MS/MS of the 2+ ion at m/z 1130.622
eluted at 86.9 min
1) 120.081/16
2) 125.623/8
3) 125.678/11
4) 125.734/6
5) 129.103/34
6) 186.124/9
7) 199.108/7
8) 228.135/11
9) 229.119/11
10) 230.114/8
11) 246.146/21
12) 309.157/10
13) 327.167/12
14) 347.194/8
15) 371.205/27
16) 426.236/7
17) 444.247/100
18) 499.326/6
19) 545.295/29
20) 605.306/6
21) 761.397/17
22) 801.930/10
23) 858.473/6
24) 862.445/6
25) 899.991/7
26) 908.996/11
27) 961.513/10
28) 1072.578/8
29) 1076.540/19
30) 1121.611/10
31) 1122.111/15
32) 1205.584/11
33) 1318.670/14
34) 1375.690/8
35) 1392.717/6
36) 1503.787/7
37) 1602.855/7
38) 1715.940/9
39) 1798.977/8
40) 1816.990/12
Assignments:
246.146  y2 +QV
347.194  y3 +T
444.247  y4 +P
545.295  y5 +T
371.205  b3 +RVD
605.306  b5 +YA
761.397  b7 +GV
862.445  b8 +T
961.513  b9 +V
1076.540  b10 +D
1205.584  b11 +E
1318.670  b12 +L
1375.690  b13 +G
1503.787  b14 +K
1602.855  b15 +V
801.930  b15^2+
1715.940  b16 +L
858.473  b16^2+
1816.990  b17 +T
908.996  b17^2+
228.135  y2-H2O
229.119  y2-NH3
426.236  y4-H2O
1798.977  b17-H2O
899.991  b17-H2O^2+
1121.611  p-H2O^2+
1122.111  p-NH3^2+
186.124  GK internal
199.108  TP internal
230.114  TQ internal
309.157  PTQ-H2O internal
327.167  PTQ internal
Plausible peptides:
- RVDYAGVTVDELGKVLTPTQV [0.99]
Modified residues: none | Theoretical neutral mass: 2259.2111 Da | Intensity explained: 83% | Bonds covered: 15 of 20 | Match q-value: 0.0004 | From protein: Phosphatidylethanolamine-binding protein 1 (Pebp1, P70296) | Protein positions: 26-46 | Neutral mass: 2259.229 Da

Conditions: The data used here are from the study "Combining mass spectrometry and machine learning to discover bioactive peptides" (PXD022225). Sample origin: Mus musculus. Conditions of this sample: material: brain; strain: C57BL/KS; genotype: Lepr db/+; health: lean control; time: age 15 weeks. The analysis was done without digesting the sample with a protease. Ions fragmented via HCD.